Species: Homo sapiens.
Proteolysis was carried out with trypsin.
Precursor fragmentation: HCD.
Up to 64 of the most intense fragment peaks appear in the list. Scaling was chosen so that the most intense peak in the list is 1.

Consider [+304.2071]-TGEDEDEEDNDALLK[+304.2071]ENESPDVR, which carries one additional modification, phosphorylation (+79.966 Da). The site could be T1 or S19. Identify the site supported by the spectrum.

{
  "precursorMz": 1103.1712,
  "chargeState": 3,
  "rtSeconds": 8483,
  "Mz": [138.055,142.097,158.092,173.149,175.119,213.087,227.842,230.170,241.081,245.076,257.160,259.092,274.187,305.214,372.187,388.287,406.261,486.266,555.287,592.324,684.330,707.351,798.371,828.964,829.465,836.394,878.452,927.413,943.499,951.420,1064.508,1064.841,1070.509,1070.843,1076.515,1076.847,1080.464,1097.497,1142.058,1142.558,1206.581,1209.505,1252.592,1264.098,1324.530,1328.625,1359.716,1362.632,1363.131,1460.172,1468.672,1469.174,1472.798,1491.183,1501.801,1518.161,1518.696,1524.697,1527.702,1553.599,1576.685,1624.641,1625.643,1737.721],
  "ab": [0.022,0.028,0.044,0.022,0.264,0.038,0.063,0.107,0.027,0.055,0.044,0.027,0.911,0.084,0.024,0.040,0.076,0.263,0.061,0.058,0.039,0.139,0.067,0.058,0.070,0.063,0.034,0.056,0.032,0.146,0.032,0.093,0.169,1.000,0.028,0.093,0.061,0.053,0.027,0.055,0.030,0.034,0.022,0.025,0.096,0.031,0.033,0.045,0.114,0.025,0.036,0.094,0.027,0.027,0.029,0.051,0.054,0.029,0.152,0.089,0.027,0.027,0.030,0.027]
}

Localization to S19 is in line with b(4)+ at 707.351, b(6)+ at 951.420 and b(9)+ at 1324.530; localization to T1 is not. [+304.2071]-TGEDEDEEDNDALLK[+304.2071]ENES[+79.9663]PDVR, with S19 as the site.

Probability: 99%
Fragment annotation: 175.119 y(1)+; 274.187 y(2)+; 486.266 y(4)+; 406.261 b(1)+; 592.324 b(3)+; 707.351 b(4)+; 836.394 b(5)+; 951.420 b(6)+; 1080.464 b(7)+; 1209.505 b(8)+; 1324.530 b(9)+; 1553.599 b(11)+; 1624.641 b(12)+; 1737.721 b(13)+; 1142.058 b(15)++; 1206.581 b(16)++; 158.092 y(1)-NH3+; 257.160 y(2)-NH3+; 372.187 y(3)-NH3+; 555.287 y(5)-H3PO4+; 684.330 y(6)-H3PO4+; 798.371 y(7)-H3PO4+; 927.413 y(8)-H3PO4+; 1359.716 y(9)-H3PO4+; 1472.798 y(10)-H3PO4+; 828.964 y(12)-H3PO4++; 943.499 y(14)-H3PO4++; 1362.632 b(19)-H3PO4++; 1468.672 b(21)-H3PO4++; 1070.509 precursor-H3PO4+++; 1097.497 precursor-NH3+++; 213.087 PD internal; 241.081 EE-H2O internal; 245.076 ED internal; 259.092 EE internal; 305.214 whole tag; 829.465 y(12)-H3PO4++ isotope; 1142.558 b(15)++ isotope; 1363.131 b(19)-H3PO4++ isotope; 1469.174 b(21)-H3PO4++ isotope; 1625.643 b(12)+ isotope